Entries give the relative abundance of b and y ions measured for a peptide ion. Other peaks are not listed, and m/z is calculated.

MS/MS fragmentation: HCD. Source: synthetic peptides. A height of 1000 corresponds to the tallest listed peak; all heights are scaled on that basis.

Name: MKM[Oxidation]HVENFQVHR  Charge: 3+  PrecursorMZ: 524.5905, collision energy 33
[156.593,68] <y2 2+>
[175.119,1000] <y1>
[206.127,78] <y3 2+>
[260.143,106] <b2>
[270.156,84] <y4 2+>
[312.178,442] <y2>
[322.156,135] <b5 2+>
[343.690,106] <y5 2+>
[386.678,151] <b6 2+>
[400.712,113] <y6 2+>
[411.246,901] <y3>
[443.699,192] <b7 2+>
[514.767,119] <y8 2+>
[517.233,218] <b8 2+>
[539.305,640] <y4>
[544.237,206] <b4>
[583.297,337] <y9 2+>
[643.305,103] <b5>
[656.814,250] <y10 2+>
[686.373,380] <y5>
[720.862,152] <y11 2+>
[772.348,79] <b6>
[800.416,407] <y6>
[886.391,105] <b7>
[929.459,392] <y7>
[1028.527,181] <y8>

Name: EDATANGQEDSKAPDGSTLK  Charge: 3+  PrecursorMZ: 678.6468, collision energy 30
[147.113,93] <y1>
[245.077,350] <b2>
[260.197,52] <y2>
[316.114,123] <b3>
[359.193,72] <y7 2+>
[361.245,44] <y3>
[394.711,13] <y8 2+>
[417.162,52] <b4>
[448.277,11] <y4>
[458.759,20] <y9 2+>
[488.199,15] <b5>
[502.275,102] <y10 2+>
[505.298,193] <y5>
[559.788,44] <y11 2+>
[620.325,27] <y6>
[624.309,100] <y12 2+>
[688.339,61] <y13 2+>
[716.849,621] <y14 2+>
[717.378,830] <y7>
[773.871,1000] <y15 2+>
[788.415,303] <y8>
[809.389,938] <y16 2+>
[859.913,450] <y17 2+>
[895.432,281] <y18 2+>
[916.510,45] <y9>
[952.945,67] <y19 2+>
[1003.542,87] <y10>
[1118.569,72] <y11>
[1247.611,61] <y12>

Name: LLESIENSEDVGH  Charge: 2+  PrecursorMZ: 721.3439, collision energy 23
[156.077,62] <y1>
[213.098,194] <y2>
[227.175,681] <b2>
[312.167,141] <y3>
[356.218,294] <b3>
[427.194,99] <y4>
[443.250,237] <b4>
[443.680,11] <y8 2+>
[500.223,31] <y9 2+>
[543.739,23] <y10 2+>
[556.236,100] <y5>
[556.334,171] <b5>
[608.260,412] <y11 2+>
[643.268,213] <y6>
[664.802,178] <y12 2+>
[685.377,103] <b6>
[757.311,459] <y7>
[799.420,38] <b7>
[886.354,1000] <y8>
[999.438,256] <y9>
[1015.494,12] <b9>
[1086.470,619] <y10>
[1130.521,43] <b10>
[1215.512,609] <y11>
[1229.590,32] <b11>
[1286.611,7] <b12>
[1328.596,33] <y12>

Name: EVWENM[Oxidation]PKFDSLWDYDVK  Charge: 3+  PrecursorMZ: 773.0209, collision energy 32
[147.113,628] <y1>
[229.118,294] <b2>
[246.181,1000] <y2>
[361.208,300] <y3>
[415.198,82] <b3>
[524.271,606] <y4>
[639.298,482] <y5>
[708.346,78] <y11 2+>
[756.872,289] <y12 2+>
[825.378,770] <y6>
[830.390,147] <y13 2+>
[887.411,246] <y14 2+>
[938.462,124] <y7>
[951.933,269] <y15 2+>
[1025.494,222] <y8>
[1044.972,376] <y16 2+>
[1094.506,38] <y17 2+>
[1140.521,224] <y9>
[1287.589,295] <y10>
[1415.684,42] <y11>
[1512.737,262] <y12>

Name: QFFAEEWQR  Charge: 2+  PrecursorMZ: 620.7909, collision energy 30
[175.119,140] <y1>
[276.134,164] <b2>
[303.178,90] <y2>
[409.693,5] <y6 2+>
[423.203,87] <b3>
[483.227,37] <y7 2+>
[489.257,276] <y3>
[494.240,5] <b4>
[618.299,465] <y4>
[747.342,570] <y5>
[818.379,757] <y6>
[965.448,1000] <y7>
[1112.516,95] <y8>

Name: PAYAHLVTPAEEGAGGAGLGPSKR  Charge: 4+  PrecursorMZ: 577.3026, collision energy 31
[169.097,177] <b2>
[175.119,112] <y1>
[244.153,44] <y4 2+>
[270.632,47] <b5 2+>
[272.664,119] <y5 2+>
[303.214,19] <y2>
[327.174,157] <b6 2+>
[332.160,24] <b3>
[357.716,131] <y7 2+>
[376.708,140] <b7 2+>
[393.235,102] <y8 2+>
[421.746,127] <y9 2+>
[427.232,170] <b8 2+>
[450.257,473] <y10 2+>
[475.758,79] <b9 2+>
[485.251,865] <y16 3+>
[485.775,190] <y11 2+>
[487.299,194] <y4>
[511.277,105] <b10 2+>
[514.286,835] <y12 2+>
[518.934,230] <y17 3+>
[540.257,215] <b5>
[544.320,494] <y5>
[575.798,108] <b11 2+>
[578.807,493] <y13 2+>
[635.338,79] <y20 3+>
[640.320,53] <b12 2+>
[643.328,503] <y14 2+>
[653.341,231] <b6>
[657.404,79] <y6>
[668.830,65] <b13 2+>
[678.847,374] <y15 2+>
[714.426,254] <y7>
[727.373,1000] <y16 2+>
[752.409,254] <b7>
[777.897,315] <y17 2+>
[785.463,54] <y8>
[827.431,72] <y18 2+>
[842.484,79] <y9>
[853.457,297] <b8>
[883.973,29] <y19 2+>
[899.506,166] <y10>
[970.543,23] <y11>
[1021.547,68] <b10>
[1027.564,83] <y12>
[1150.589,38] <b11>
[1156.607,31] <y13>

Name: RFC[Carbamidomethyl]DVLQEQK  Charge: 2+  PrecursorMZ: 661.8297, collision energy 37
[147.113,296] <y1>
[275.171,158] <y2>
[304.177,23] <b2>
[339.655,53] <b5 2+>
[396.197,47] <b6 2+>
[404.214,59] <y3>
[460.226,13] <b7 2+>
[464.207,52] <b3>
[524.748,15] <b8 2+>
[532.273,50] <y4>
[579.234,1000] <b4>
[645.357,36] <y5>
[678.303,859] <b5>
[744.425,44] <y6>
[791.387,763] <b6>
[919.445,525] <b7>
[1019.483,8] <y8>
[1048.488,497] <b8>
[1166.551,9] <y9>
[1176.547,107] <b9>

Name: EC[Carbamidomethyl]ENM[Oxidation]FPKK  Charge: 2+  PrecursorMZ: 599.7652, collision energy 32
[147.113,282] <y1>
[275.208,186] <y2>
[290.081,224] <b2>
[372.261,1000] <y3>
[390.707,50] <y6 2+>
[419.123,16] <b3>
[455.229,51] <y7 2+>
[519.329,351] <y4>
[533.166,13] <b4>
[535.244,325] <y8 2+>
[666.364,186] <y5>
[680.201,44] <b5>
[780.407,456] <y6>
[827.270,34] <b6>
[909.450,557] <y7>
[1052.418,33] <b8>
[1069.480,52] <y8>

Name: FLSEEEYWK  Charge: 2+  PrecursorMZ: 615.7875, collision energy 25
[147.113,40] <y1>
[261.160,451] <b2>
[333.192,70] <y2>
[348.192,48] <b3>
[442.195,1] <y6 2+>
[477.234,5] <b4>
[485.711,27] <y7 2+>
[496.255,42] <y3>
[542.253,30] <y8 2+>
[606.277,7] <b5>
[625.298,39] <y4>
[735.320,6] <b6>
[754.341,71] <y5>
[883.383,83] <y6>
[898.383,5] <b7>
[970.415,1000] <y7>
[1083.499,75] <y8>